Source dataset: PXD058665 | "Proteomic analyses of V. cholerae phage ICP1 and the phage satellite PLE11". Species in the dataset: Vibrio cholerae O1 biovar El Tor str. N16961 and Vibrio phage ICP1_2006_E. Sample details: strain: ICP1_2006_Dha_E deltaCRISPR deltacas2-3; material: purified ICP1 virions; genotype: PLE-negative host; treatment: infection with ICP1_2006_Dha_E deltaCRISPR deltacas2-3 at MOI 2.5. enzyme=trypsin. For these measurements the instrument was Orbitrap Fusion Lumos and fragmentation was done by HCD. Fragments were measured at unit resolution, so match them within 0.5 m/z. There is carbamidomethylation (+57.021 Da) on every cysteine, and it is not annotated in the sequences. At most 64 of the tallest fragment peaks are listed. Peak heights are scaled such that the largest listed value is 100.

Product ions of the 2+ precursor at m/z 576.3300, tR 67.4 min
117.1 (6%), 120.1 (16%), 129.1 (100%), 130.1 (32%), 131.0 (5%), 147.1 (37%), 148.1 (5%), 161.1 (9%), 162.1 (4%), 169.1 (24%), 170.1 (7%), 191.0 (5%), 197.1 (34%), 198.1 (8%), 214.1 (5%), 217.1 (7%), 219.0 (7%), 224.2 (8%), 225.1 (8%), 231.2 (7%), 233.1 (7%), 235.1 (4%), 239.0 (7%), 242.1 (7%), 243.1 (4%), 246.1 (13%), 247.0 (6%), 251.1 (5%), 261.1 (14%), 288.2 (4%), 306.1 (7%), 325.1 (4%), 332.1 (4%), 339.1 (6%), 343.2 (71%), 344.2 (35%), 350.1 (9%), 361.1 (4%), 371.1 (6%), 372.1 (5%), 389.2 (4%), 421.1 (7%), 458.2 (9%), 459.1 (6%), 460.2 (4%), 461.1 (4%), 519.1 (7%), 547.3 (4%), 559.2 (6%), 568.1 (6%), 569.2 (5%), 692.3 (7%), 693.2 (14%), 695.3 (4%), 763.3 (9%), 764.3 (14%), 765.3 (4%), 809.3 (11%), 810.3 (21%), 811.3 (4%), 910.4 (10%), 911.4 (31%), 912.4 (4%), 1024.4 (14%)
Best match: KLFASFDPVK
Posterior probability: 99%
Chemical formula: C56H86N12O14; Calculated mass: 1150.6386 Da; Mass error: +5.9 ppm; Backbone bonds with an ion: 8 of 9; Source protein: Conserved structural protein (ORF84, F1D1A6)
Fragment ions: 120.1 -> imm(F), 129.1 -> y1-H2O, 147.1 -> y1, 214.1 -> a2, 224.2 -> b2-H2O, 242.1 -> b2, 246.1 -> y2, 325.1 -> y3-H2O, 343.2 -> y3, 361.1 -> a3, 371.1 -> b3-H2O, 389.2 -> b3, 458.2 -> y4, 460.2 -> b4, 547.3 -> b5, 692.3 -> y6, 763.3 -> y7, 809.3 -> b7, 910.4 -> y8